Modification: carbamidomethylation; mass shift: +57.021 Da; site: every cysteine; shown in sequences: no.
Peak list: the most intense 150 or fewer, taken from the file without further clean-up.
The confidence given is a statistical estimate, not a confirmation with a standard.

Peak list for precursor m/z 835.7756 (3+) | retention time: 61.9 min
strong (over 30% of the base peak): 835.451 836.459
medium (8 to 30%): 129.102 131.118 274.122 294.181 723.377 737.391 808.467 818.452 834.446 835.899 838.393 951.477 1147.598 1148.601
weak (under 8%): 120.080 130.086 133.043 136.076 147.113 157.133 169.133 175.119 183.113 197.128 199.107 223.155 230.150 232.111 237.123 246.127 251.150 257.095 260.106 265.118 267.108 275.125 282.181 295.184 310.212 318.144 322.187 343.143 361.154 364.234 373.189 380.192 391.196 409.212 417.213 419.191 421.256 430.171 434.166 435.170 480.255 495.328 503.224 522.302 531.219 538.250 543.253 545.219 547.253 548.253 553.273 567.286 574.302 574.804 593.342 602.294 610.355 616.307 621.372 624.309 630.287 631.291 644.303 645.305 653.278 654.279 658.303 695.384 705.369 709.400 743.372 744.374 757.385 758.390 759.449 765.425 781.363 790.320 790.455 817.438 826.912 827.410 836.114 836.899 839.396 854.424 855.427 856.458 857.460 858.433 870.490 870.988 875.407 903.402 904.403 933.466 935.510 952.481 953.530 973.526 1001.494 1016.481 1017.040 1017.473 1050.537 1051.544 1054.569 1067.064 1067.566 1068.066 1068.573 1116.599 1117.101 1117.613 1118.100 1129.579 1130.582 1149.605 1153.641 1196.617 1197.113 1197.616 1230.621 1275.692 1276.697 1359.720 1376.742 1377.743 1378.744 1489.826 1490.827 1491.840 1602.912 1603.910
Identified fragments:
y1 +K	147.113
y2 +F	294.181
y3 +D	409.212
y4 +E	538.250
y5 +D	653.278
y7 +GK	838.393
y8 +L	951.477
y9 +V	1050.537
y10 +P	1147.598
y10^2	574.302
y11 +K	1275.692
y12 +T	1376.742
y13 +I	1489.826
y14 +L	1602.912
y15^2 +H	870.490
y18^2 +TYE	1067.064
y19^2 +V	1116.599
y20^2 +C	1196.617
b2 +IC	274.122
b3 +V	373.189
b7	903.402
b8 +L	1016.481
b9 +I	1129.579
b10 +T	1230.621
y1-H2O	129.102
y1-NH3	130.086
y3-H2O	391.196
y8-H2O	933.466
y12-NH3	1359.720
a2	246.127
a7	875.407
internal-PVL	310.212
internal-CVT-H2O	343.143
internal-CVT	361.154
internal-HLI	364.234
internal-EHL	380.192
internal-YEH	430.171
internal-PVLGK	495.328
internal-TYEH	531.219
internal-YEHL	543.253
internal-PVLGKD	610.355
F immonium	120.080
C(cam) immonium	133.043
Y immonium	136.076
b2 M+1	275.125
y2 M+1	295.184
y10^2 M+1	574.804
y5 M+1	654.279
y7 M+1	839.396
y15^2 M+1	870.988
b7 M+1	904.403
y8 M+1	952.481
y9 M+1	1051.544
y18^2 M+1	1067.566
y18^2 M+2	1068.066
y18^2 M+3	1068.573
y19^2 M+1	1117.101
b9 M+1	1130.582
y10 M+1	1148.601
y10 M+2	1149.605
y20^2 M+1	1197.113
y20^2 M+2	1197.616
y11 M+1	1276.697
y12 M+1	1377.743
y12 M+2	1378.744
y13 M+1	1490.827
y13 M+2	1491.840
y14 M+1	1603.910
Assignment: ICVTYEHLITKPVLGKDEDFK
Match probability: 99%
Also possible: none in contention
Molecular formula: C114H181N27O34S
Calculated monoisotopic mass: 2504.2985 Da
Bond coverage: 17 of 20
Measured neutral mass: 2504.305 Da
Stretches of unproven order: T4-E6, G15-K16

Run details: In terms of species, the sample is from Homo sapiens. Sample details: clinical group: histologically normal; time: fetal; material: liver; extract: basic reversed-phase peptide fractionation; method: basic reversed-phase fractionation, LTQ Orbitrap Elite; fraction: 18. Fragmentation = HCD.